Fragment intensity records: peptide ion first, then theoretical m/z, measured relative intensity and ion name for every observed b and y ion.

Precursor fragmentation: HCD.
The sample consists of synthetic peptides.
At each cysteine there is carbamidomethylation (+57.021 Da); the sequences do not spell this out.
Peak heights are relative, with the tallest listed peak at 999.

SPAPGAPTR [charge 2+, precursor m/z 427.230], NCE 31
{175.119, 94} [y1], {185.092, 496} [b2], {256.129, 338} [b3]
{299.669, 625} [y6^2], {335.188, 95} [y7^2], {353.182, 10} [b4]
{373.219, 96} [y3], {383.714, 57} [y8^2], {410.203, 65} [b5]
{444.257, 18} [y4], {481.241, 5} [b6], {501.278, 156} [y5]
{578.293, 6} [b7], {598.331, 999} [y6], {669.368, 270} [y7]
{679.341, 4} [b8], {766.421, 7} [y8]

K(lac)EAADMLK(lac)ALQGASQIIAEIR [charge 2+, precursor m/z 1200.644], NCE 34
{175.119, 779} [y1], {288.203, 651} [y2], {330.166, 373} [b2]
{401.203, 467} [b3], {417.246, 139} [y3], {472.240, 103} [b4]
{488.283, 533} [y4], {587.267, 230} [b5], {601.367, 199} [y5]
{831.392, 157} [b7], {900.464, 84} [b16^2], {929.541, 352} [y8]
{1000.579, 258} [y9], {1057.600, 959} [y10], {1185.659, 682} [y11]
{1298.743, 669} [y12], {1369.780, 999} [y13], {1569.896, 382} [y14]
{1682.980, 156} [y15]

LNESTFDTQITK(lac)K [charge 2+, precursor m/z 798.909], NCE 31
{147.113, 999} [y1], {228.134, 696} [b2], {347.229, 327} [y2]
{357.177, 534} [b3], {444.209, 70} [b4], {448.277, 306} [y3]
{453.251, 8} [y7^2], {545.257, 112} [b5], {561.361, 124} [y4]
{689.419, 9} [y5], {742.367, 82} [y12^2], {790.467, 231} [y6]
{905.494, 377} [y7], {1052.562, 382} [y8], {1149.542, 14} [b10]
{1153.610, 108} [y9], {1240.642, 191} [y10], {1369.685, 101} [y11]

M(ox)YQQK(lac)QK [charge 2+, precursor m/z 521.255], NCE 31
{147.113, 667} [y1], {275.171, 296} [y2], {311.106, 512} [b2]
{366.206, 91} [y5^2], {439.165, 221} [b3], {447.738, 72} [y6^2]
{448.203, 35} [b6^2], {475.287, 483} [y3], {567.223, 114} [b4]
{603.346, 999} [y4], {731.405, 814} [y5], {767.339, 45} [b5]
{894.468, 378} [y6], {895.398, 19} [b6]

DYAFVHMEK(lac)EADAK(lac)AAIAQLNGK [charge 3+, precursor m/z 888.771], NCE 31
{147.113, 420} [y1], {204.134, 241} [y2], {216.134, 36} [y4^2]
{279.098, 308} [b2], {280.164, 77} [y5^2], {318.177, 485} [y3]
{350.135, 137} [b3], {372.224, 123} [y7^2], {431.261, 520} [y4]
{497.210, 82} [b8^2], {543.319, 53} [y10^2], {559.320, 298} [y5]
{597.268, 226} [b9^2], {630.357, 712} [y6], {697.308, 240} [b11^2]
{736.391, 127} [y14^2], {743.441, 338} [y7], {790.340, 165} [b13^2]
{814.478, 999} [y8], {864.371, 105} [b7], {885.515, 835} [y9]
{993.413, 46} [b8], {1085.631, 123} [y10], {1156.668, 33} [y11]
{1193.530, 406} [b9], {1259.600, 59} [b22^2], {1271.695, 160} [y12]
{1322.572, 96} [b10], {1342.733, 77} [y13], {1393.609, 153} [b11]
{1579.673, 237} [b13]

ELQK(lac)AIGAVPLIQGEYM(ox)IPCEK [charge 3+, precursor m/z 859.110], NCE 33
{147.113, 999} [y1], {243.134, 523} [b2], {276.155, 254} [y2]
{642.346, 689} [b5], {755.430, 533} [b6], {883.488, 998} [b8]
{982.557, 770} [b9]

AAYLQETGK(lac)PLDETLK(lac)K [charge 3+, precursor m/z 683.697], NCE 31
{143.081, 91} [b2], {147.113, 295} [y1], {306.145, 395} [b3]
{347.229, 309} [y2], {419.229, 136} [b4], {459.761, 3} [y7^2]
{460.313, 118} [y3], {508.287, 534} [y8^2], {547.287, 76} [b5]
{561.361, 175} [y4], {608.345, 46} [y9^2], {676.330, 125} [b6]
{680.343, 12} [b12^2], {687.380, 8} [y11^2], {690.403, 248} [y5]
{744.864, 9} [b13^2], {777.378, 72} [b7], {805.430, 533} [y6]
{815.930, 5} [y13^2], {834.399, 73} [b8], {872.472, 23} [y14^2]
{918.514, 134} [y7], {989.523, 2} [y16^2], {1015.567, 999} [y8]
{1034.515, 20} [b9], {1215.683, 5} [y9], {1272.705, 29} [y10]
{1373.752, 23} [y11], {1488.722, 3} [b13]

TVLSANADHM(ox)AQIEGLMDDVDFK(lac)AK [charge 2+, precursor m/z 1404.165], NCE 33
{147.113, 370} [y1], {201.123, 633} [b2], {418.266, 999} [y3]
{565.334, 835} [y4], {680.361, 482} [y5], {779.430, 375} [y6]
{894.457, 741} [y7], {909.442, 362} [b9], {1140.524, 488} [y9]
{1310.630, 579} [y11], {1439.672, 482} [y12]

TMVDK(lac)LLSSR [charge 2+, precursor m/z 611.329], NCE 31
{175.119, 712} [y1], {233.095, 999} [b2], {262.151, 130} [y2]
{332.164, 121} [b3], {349.183, 580} [y3], {388.237, 236} [y6^2]
{445.751, 31} [y7^2], {447.191, 129} [b4], {462.267, 529} [y4]
{495.285, 169} [y8^2], {575.351, 413} [y5], {760.391, 117} [b6]
{775.467, 364} [y6], {873.475, 60} [b7], {890.494, 770} [y7]
{960.507, 10} [b8], {989.563, 920} [y8], {1120.603, 13} [y9]

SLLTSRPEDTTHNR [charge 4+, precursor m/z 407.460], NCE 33
{175.119, 221} [y1], {201.123, 196} [b2], {213.614, 174} [y3^2]
{264.138, 58} [y4^2], {289.162, 173} [y2], {314.207, 7} [b3]
{314.662, 56} [y5^2], {372.175, 14} [y6^2], {404.862, 22} [y10^3]
{426.221, 322} [y3], {436.696, 7} [y7^2], {438.545, 97} [y11^3]
{476.239, 18} [y12^3], {485.223, 112} [y8^2], {527.268, 175} [y4]
{563.273, 32} [y9^2], {606.789, 444} [y10^2], {628.316, 236} [y5]
{657.313, 999} [y11^2], {713.855, 36} [y12^2], {743.343, 117} [y6]
{872.386, 43} [y7], {969.438, 269} [y8]

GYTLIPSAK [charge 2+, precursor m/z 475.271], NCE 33
{147.113, 333} [y1], {218.150, 85} [y2], {221.092, 152} [b2]
{305.182, 85} [y3], {322.140, 77} [b3], {402.235, 999} [y4]
{515.319, 260} [y5], {628.403, 112} [y6], {729.451, 172} [y7]

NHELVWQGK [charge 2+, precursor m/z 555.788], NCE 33
{147.113, 999} [y1], {204.134, 612} [y2], {252.109, 949} [b2]
{332.193, 203} [y3], {381.152, 390} [b3], {494.236, 224} [b4]
{518.272, 264} [y4], {593.304, 285} [b5], {617.341, 87} [y5]
{730.425, 134} [y6], {859.467, 85} [y7]

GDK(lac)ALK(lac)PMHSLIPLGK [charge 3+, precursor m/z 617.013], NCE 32
{147.113, 370} [y1], {159.113, 26} [y3^2], {173.056, 194} [b2]
{204.134, 532} [y2], {279.150, 63} [b5^2], {317.218, 60} [y3]
{373.172, 831} [b3], {414.271, 999} [y4], {432.769, 171} [y8^2]
{444.209, 258} [b4], {527.355, 95} [y5], {546.815, 581} [y10^2]
{557.293, 199} [b5], {640.439, 36} [y6], {646.873, 332} [y11^2]
{703.415, 155} [y12^2], {718.384, 34} [b12^2], {727.471, 208} [y7]
{738.934, 382} [y13^2], {757.409, 68} [b6], {838.992, 73} [y14^2]
{864.530, 56} [y8], {995.571, 14} [y9], {1092.623, 774} [y10]
{1292.740, 13} [y11], {1322.677, 23} [b11]

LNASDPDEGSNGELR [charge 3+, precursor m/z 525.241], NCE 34
{175.119, 70} [y1], {228.134, 270} [b2], {673.795, 448} [y13^2]
{713.310, 303} [b7], {730.816, 999} [y14^2]